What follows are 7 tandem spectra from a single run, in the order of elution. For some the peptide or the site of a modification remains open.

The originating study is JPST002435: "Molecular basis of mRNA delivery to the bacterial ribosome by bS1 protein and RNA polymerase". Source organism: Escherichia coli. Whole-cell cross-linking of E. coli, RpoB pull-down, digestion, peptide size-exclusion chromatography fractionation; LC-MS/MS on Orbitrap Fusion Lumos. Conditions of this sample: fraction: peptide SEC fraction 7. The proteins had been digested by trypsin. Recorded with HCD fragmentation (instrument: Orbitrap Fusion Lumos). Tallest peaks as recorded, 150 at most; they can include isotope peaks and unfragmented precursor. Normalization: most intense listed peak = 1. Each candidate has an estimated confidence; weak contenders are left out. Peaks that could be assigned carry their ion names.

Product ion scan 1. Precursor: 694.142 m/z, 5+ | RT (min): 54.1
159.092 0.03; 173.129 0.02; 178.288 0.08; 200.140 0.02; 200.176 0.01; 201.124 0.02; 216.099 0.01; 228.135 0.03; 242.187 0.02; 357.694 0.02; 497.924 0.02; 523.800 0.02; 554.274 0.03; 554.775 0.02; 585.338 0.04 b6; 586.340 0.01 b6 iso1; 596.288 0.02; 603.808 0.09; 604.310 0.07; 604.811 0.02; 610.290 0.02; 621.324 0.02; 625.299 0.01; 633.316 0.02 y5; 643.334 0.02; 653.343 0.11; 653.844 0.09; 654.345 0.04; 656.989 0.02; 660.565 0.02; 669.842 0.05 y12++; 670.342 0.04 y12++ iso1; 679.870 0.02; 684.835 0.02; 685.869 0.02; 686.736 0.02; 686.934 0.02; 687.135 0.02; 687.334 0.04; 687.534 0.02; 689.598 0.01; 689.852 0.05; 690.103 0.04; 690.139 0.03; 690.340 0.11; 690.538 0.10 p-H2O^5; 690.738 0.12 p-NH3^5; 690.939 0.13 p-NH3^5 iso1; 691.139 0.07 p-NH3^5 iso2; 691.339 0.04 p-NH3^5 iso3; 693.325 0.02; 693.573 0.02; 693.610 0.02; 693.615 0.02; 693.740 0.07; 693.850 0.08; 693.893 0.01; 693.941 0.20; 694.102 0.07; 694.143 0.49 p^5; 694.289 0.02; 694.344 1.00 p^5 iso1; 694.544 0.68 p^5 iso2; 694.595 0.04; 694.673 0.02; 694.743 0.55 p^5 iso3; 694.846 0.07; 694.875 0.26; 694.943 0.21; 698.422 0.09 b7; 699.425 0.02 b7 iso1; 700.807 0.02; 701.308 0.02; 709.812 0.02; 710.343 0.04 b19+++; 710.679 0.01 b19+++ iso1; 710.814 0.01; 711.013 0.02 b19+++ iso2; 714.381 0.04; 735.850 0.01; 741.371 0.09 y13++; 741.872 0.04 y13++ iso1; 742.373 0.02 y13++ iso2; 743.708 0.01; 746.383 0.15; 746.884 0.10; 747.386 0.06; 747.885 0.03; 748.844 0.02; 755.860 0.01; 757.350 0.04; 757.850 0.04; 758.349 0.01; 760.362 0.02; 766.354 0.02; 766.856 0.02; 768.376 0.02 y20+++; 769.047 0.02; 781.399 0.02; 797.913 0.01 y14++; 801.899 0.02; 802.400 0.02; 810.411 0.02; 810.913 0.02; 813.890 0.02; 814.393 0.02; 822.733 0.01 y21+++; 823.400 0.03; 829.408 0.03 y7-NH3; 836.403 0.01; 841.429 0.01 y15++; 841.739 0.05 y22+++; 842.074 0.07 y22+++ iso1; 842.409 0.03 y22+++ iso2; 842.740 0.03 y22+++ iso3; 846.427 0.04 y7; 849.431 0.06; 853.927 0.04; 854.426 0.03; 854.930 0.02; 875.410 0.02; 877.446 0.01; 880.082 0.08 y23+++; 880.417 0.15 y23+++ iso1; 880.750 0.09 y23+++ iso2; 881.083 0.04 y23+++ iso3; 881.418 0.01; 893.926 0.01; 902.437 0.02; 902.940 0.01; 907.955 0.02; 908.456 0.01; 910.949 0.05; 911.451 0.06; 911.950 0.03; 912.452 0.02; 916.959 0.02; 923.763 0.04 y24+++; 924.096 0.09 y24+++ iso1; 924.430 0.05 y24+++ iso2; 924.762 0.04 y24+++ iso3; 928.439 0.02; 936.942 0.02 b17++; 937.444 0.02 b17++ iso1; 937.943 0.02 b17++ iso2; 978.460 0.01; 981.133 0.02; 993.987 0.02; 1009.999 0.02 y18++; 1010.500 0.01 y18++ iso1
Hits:
1. KTNLAGLMDGYFHHEASIE(+14.02)GGQHLNVNVMNR, 0.90

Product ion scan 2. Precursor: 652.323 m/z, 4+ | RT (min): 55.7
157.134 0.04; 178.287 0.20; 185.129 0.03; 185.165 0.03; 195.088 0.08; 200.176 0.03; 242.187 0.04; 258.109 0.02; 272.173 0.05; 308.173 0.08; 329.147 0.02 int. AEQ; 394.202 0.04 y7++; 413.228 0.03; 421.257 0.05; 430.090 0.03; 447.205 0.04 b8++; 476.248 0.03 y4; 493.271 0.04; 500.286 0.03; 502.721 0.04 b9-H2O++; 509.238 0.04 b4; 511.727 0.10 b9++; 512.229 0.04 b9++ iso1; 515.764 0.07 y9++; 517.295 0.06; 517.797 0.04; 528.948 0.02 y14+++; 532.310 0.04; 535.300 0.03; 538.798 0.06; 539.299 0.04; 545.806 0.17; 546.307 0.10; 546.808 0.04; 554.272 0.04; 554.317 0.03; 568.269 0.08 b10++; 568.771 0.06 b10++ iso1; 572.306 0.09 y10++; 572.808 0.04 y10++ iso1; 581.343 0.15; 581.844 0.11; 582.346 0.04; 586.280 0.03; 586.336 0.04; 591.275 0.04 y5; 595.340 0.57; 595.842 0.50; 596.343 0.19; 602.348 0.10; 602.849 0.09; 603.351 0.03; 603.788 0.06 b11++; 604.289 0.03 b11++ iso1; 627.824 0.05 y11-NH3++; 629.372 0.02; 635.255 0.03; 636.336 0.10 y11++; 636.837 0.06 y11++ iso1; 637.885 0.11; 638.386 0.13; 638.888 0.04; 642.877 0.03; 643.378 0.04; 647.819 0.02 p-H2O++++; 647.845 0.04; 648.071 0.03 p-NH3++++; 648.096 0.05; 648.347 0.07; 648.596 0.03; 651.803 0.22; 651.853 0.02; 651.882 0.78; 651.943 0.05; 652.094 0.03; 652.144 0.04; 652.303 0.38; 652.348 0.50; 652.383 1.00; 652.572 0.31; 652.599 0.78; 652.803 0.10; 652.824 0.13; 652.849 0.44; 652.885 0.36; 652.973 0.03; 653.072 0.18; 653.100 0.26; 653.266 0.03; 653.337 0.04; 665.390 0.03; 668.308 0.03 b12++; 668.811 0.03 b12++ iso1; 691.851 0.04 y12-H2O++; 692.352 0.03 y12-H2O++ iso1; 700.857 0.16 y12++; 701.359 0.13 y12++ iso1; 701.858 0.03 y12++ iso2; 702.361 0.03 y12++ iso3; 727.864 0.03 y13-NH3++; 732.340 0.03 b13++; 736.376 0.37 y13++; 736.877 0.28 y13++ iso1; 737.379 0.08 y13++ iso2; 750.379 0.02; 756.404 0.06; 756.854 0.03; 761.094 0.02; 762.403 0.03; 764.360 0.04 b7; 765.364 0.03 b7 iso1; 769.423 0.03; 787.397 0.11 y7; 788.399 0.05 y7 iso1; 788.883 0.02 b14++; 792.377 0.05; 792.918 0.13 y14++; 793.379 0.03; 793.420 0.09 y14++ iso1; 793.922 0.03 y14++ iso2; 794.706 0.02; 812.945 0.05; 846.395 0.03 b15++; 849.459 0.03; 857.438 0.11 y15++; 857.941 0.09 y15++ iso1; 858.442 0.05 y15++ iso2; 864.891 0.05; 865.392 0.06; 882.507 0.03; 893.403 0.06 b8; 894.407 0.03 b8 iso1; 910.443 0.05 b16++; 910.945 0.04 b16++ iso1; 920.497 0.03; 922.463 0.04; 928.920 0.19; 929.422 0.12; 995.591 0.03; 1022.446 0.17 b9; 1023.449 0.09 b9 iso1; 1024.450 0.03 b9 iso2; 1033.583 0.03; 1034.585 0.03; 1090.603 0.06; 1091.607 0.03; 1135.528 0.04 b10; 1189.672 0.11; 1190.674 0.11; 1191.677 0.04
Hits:
1. LDHE(+14.02)PSAEEIAEQLDKPVDDVSR, 0.60
2. LD(+14.02)HEPSAEEIAEQLDKPVDDVSR, 0.25
The doubt is over which residue is modified.

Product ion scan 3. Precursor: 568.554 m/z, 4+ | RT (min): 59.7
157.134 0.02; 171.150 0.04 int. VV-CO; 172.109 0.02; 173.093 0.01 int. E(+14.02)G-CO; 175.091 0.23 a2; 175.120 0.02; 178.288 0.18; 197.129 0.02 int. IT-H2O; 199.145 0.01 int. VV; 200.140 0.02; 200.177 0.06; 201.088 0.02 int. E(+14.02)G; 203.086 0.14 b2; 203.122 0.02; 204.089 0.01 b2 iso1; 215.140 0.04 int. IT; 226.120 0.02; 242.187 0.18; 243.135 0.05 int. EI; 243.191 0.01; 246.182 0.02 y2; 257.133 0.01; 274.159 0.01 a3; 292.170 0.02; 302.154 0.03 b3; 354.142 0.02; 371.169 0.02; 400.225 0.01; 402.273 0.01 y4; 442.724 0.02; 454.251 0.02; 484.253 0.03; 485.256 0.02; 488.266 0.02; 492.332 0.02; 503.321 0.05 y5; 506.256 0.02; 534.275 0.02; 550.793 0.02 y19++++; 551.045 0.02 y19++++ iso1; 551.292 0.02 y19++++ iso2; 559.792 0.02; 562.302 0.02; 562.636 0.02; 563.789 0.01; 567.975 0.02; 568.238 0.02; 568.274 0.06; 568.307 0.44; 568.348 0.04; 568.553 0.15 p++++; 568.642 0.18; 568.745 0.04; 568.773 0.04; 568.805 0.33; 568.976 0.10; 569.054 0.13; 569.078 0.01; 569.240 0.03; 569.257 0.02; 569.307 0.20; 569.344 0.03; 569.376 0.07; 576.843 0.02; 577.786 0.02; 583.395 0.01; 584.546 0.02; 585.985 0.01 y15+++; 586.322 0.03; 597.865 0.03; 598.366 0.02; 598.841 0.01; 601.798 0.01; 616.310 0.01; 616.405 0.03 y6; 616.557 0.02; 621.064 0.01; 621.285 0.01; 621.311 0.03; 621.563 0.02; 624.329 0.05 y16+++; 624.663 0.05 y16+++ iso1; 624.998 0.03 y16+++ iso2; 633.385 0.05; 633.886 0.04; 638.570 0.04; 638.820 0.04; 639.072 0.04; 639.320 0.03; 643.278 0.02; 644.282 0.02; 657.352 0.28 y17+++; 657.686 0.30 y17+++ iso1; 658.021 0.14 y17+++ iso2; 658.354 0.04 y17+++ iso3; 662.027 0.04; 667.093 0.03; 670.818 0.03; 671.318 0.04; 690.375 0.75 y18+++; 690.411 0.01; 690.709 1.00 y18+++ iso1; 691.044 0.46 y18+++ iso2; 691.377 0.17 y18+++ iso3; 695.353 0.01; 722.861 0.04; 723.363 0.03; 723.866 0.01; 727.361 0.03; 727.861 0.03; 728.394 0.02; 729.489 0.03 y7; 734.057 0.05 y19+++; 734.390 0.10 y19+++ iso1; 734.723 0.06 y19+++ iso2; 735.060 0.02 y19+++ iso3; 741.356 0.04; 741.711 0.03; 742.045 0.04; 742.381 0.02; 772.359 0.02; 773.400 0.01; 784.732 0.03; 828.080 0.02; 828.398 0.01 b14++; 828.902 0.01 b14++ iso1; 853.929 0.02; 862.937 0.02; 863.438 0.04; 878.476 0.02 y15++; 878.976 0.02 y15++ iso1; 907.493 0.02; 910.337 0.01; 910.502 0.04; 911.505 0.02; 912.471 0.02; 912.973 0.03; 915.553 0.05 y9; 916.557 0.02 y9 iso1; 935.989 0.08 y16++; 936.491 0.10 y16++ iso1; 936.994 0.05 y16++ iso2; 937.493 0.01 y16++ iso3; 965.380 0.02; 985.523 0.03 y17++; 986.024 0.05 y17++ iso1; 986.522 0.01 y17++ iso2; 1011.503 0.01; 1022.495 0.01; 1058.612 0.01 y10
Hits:
1. AMVVDQFREHE(+14.02)GEIITGVVK, 0.70
2. AMVVDQFRE(+14.02)HEGEIITGVVK, 0.10
The doubt is over which residue is modified.

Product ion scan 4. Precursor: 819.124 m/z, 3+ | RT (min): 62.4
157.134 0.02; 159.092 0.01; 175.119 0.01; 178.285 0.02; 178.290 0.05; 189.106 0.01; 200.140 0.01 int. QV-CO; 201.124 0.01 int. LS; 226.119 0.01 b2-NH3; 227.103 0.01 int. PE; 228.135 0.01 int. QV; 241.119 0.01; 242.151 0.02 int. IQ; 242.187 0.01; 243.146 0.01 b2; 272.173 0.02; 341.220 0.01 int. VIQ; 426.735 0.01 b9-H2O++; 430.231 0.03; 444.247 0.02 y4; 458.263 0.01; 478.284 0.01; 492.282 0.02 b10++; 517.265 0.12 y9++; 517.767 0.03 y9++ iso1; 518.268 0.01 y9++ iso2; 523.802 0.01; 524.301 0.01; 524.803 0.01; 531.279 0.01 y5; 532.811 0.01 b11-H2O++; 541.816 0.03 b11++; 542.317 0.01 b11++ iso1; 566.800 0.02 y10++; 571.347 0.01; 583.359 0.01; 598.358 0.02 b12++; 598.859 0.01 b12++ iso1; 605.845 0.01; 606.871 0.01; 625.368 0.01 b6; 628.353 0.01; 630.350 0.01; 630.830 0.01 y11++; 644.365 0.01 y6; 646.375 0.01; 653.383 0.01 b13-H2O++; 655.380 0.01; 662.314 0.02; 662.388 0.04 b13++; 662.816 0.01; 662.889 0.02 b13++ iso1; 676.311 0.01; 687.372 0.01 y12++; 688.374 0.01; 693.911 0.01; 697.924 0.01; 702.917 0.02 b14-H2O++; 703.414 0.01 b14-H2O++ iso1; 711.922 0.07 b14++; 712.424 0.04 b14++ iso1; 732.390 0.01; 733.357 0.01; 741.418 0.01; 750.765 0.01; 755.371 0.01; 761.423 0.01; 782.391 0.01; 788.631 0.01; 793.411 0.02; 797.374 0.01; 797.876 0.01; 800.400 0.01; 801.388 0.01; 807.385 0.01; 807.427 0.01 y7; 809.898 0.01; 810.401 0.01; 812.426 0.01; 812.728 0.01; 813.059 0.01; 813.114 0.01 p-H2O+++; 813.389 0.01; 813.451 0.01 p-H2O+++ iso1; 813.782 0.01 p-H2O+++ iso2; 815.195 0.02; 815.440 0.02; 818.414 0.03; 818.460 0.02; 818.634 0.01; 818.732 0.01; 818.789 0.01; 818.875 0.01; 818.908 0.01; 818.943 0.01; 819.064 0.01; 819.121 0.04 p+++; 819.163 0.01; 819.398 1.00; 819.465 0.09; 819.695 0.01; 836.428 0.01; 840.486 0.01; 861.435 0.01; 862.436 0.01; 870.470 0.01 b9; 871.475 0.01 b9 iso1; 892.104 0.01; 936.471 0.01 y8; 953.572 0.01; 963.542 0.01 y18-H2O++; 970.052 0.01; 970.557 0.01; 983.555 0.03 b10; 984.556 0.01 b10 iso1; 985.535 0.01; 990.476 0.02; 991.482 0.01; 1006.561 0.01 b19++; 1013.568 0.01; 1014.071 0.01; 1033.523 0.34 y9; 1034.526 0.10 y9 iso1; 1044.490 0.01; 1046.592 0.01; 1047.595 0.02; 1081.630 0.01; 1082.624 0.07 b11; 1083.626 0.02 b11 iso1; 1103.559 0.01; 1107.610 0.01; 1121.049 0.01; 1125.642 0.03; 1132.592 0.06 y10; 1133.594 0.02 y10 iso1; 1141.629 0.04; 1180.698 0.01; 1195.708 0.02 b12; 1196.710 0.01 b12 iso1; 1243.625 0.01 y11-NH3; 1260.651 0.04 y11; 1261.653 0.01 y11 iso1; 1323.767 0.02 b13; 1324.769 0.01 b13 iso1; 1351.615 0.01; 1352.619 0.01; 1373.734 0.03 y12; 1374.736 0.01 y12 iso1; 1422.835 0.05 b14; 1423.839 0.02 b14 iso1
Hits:
1. NKPATLSTGLVIQVPEYLSPGE(+14.02)K, 0.50
2. NKPATLSTGLVIQVPE(+14.02)YLSPGEK, 0.35
The doubt is over which residue is modified.

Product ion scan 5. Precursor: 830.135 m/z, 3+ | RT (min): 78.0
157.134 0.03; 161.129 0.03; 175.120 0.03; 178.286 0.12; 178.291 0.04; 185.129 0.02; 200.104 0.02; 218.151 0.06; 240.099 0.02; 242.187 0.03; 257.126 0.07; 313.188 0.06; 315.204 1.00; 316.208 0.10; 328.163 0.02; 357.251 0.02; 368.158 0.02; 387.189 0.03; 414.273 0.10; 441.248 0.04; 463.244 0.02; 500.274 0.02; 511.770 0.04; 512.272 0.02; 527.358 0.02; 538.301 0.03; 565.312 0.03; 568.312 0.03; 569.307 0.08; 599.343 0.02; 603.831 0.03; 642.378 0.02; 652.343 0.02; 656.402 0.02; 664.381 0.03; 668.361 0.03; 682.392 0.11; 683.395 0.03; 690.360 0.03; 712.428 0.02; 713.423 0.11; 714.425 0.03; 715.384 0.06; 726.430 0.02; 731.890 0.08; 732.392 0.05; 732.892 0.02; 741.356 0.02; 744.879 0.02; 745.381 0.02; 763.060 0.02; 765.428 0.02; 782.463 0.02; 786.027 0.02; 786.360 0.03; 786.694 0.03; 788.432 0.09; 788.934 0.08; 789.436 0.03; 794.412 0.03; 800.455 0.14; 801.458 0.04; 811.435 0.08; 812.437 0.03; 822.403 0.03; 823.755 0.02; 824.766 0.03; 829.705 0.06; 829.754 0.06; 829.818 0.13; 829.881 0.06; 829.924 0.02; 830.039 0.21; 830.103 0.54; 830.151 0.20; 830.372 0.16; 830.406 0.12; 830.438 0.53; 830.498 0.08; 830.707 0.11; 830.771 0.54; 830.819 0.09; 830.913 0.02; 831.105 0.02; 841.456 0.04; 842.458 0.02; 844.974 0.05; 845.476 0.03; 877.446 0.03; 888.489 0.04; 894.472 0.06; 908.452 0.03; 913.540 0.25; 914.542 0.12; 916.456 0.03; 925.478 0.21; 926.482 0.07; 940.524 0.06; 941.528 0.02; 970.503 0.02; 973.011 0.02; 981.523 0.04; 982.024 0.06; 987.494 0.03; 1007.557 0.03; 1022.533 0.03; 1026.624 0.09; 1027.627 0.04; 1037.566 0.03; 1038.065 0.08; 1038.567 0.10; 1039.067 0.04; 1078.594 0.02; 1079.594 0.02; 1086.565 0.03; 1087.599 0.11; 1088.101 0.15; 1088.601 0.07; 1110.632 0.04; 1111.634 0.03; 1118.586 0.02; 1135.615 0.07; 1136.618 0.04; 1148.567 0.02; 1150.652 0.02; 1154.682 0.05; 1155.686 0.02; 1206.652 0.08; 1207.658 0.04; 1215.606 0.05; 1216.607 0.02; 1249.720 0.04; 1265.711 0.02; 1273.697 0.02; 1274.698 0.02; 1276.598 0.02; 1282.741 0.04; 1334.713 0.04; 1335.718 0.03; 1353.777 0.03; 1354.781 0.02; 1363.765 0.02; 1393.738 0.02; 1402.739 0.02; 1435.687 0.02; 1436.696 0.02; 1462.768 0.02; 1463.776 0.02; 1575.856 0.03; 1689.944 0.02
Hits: no confident match

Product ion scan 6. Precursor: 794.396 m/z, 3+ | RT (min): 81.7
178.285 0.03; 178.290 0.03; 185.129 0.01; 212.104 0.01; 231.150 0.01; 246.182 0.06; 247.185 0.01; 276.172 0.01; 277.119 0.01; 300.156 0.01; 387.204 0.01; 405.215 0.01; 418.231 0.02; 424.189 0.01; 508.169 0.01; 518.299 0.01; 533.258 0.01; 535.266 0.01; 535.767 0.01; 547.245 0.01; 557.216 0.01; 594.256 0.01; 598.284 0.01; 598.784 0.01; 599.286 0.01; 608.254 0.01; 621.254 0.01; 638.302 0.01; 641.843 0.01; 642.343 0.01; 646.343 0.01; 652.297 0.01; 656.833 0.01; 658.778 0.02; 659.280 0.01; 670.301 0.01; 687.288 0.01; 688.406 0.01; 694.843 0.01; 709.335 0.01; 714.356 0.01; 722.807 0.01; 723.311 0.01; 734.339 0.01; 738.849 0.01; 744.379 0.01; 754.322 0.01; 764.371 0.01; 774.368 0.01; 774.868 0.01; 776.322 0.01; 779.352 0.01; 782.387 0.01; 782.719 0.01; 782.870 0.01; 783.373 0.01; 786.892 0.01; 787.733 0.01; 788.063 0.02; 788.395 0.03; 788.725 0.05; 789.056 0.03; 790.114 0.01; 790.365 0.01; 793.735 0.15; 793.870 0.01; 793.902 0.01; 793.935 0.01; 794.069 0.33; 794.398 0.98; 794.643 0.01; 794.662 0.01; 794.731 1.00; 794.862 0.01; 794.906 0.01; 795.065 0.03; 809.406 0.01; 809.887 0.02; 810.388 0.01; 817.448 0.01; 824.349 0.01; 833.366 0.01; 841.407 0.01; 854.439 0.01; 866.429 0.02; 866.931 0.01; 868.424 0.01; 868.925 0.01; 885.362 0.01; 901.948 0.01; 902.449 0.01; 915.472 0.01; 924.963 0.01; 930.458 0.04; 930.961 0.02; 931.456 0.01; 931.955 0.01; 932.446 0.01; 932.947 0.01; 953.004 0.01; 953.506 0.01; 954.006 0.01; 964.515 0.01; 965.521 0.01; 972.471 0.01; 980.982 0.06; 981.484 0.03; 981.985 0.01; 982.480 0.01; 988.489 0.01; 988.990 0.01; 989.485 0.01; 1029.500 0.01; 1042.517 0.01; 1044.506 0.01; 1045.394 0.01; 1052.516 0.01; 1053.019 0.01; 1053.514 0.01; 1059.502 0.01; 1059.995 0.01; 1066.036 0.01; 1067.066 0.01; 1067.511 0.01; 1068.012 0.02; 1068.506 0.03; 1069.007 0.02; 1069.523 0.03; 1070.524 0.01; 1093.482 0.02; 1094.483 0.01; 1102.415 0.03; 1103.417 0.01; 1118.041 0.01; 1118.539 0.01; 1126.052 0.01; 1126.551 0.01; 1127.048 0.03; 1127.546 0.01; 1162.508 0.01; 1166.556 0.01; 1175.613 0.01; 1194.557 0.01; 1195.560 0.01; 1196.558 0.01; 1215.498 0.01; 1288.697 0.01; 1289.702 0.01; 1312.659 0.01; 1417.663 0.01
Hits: unknown

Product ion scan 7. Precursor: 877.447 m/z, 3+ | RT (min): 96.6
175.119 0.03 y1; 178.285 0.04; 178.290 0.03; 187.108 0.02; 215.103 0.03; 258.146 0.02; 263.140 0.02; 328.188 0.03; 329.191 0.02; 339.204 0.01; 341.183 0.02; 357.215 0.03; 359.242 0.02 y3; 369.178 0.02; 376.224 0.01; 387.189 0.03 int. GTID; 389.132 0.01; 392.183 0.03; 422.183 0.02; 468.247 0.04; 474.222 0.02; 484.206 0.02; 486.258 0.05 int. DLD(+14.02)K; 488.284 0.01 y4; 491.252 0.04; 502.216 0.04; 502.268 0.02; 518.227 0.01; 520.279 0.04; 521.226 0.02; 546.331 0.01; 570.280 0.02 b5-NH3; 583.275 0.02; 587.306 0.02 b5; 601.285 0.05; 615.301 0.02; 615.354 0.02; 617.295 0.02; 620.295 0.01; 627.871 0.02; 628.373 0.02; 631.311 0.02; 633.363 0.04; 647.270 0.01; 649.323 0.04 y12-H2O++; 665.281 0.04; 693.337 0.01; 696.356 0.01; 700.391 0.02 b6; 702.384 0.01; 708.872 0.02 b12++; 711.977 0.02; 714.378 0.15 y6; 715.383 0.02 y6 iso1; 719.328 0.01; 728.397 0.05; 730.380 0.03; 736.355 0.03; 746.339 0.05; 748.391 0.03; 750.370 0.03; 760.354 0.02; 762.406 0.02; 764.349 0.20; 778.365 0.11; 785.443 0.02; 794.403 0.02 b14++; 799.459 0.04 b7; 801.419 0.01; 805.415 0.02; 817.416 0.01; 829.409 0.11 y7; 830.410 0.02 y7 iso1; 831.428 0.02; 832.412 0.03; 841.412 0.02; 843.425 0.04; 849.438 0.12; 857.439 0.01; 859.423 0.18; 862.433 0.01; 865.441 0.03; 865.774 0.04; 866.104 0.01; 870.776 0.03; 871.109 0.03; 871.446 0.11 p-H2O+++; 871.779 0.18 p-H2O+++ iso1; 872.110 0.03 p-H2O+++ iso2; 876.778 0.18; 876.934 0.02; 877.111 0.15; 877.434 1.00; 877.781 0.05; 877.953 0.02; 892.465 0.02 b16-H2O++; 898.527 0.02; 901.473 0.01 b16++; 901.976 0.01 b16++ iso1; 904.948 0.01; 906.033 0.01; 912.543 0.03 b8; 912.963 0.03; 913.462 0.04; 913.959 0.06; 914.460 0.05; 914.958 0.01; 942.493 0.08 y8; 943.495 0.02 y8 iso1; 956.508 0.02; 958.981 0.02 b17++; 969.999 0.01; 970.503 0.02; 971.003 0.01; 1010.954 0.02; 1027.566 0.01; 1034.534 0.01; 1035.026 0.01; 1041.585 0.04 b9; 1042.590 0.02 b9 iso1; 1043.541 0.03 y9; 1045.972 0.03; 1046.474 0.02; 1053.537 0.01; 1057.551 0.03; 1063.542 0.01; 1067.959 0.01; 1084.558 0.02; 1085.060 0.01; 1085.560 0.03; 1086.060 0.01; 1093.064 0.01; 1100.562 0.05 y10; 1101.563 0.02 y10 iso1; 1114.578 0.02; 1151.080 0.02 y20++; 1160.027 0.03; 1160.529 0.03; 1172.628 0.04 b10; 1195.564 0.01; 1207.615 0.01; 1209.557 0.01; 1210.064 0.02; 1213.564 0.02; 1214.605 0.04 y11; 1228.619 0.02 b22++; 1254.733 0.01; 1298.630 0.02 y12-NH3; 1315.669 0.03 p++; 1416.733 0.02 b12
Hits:
1. TDLD(+14.02)KLVIEME(+14.02)TNGTIDPEEAIR, 0.55
2. TDLDK(+14.02)LVIEME(+14.02)TNGTIDPEEAIR, 0.15
3. TD(+14.02)LDKLVIEME(+14.02)TNGTIDPEEAIR, 0.15
The doubt is over which residue is modified.